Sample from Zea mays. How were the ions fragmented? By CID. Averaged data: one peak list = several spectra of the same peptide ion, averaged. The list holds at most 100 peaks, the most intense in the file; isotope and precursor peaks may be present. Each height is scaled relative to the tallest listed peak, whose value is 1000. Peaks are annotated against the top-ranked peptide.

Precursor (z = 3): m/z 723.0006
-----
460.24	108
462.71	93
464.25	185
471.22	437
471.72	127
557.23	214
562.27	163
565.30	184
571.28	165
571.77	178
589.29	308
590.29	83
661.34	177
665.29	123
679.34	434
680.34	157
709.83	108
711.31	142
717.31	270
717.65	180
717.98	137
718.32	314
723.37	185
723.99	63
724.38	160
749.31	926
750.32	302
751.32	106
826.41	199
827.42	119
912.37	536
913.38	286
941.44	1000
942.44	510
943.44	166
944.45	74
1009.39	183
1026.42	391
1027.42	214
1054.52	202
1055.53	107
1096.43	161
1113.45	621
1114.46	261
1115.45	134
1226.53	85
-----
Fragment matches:
m/z 460.24: y4
m/z 589.29: y5 +E
m/z 749.31: y6 +C[+57.0215]
m/z 912.37: y7 +Y
m/z 1026.42: y8 +N
m/z 1113.45: y9 +S
m/z 557.23: y9 2+
m/z 1226.53: y10 +I
m/z 464.25: b5
m/z 565.30: b6 +T
m/z 679.34: b7 +N
m/z 826.41: b8 +F
m/z 941.44: b9 +D
m/z 471.22: b9 2+
m/z 1054.52: b10 +I
m/z 571.28: b11 2+ +S
m/z 709.83: b13 2+ +NY
m/z 1009.39: y8-NH3
m/z 1096.43: y9-NH3
m/z 661.34: b7-H2O
m/z 462.71: b9-NH3 2+
m/z 562.27: b11-H2O 2+
m/z 717.31: prec-NH3 3+
m/z 471.72: b9 2+ isotope
m/z 571.77: b11 2+ isotope
m/z 590.29: y5 isotope
m/z 680.34: b7 isotope
m/z 717.65: prec-NH3 3+ isotope
m/z 717.98: prec-NH3 3+ 2nd isotope
m/z 718.32: prec-NH3 3+ 3rd isotope
m/z 750.32: y6 isotope
m/z 751.32: y6 2nd isotope
m/z 827.42: b8 isotope
m/z 913.38: y7 isotope
m/z 942.44: b9 isotope
m/z 943.44: b9 2nd isotope
m/z 944.45: b9 3rd isotope
m/z 1027.42: y8 isotope
m/z 1055.53: b10 isotope
m/z 1114.46: y9 isotope
m/z 1115.45: y9 2nd isotope
Match: GVHAVTNFDISNYC[+57.0215]EDGLR
Reliability: 99%
Modifications: carbamidomethylation on C14 | Theoretical neutral mass: 2165.9800 Da | Bond coverage: 11 of 18 | Stretches of unproven order: G1-V5, D16-R19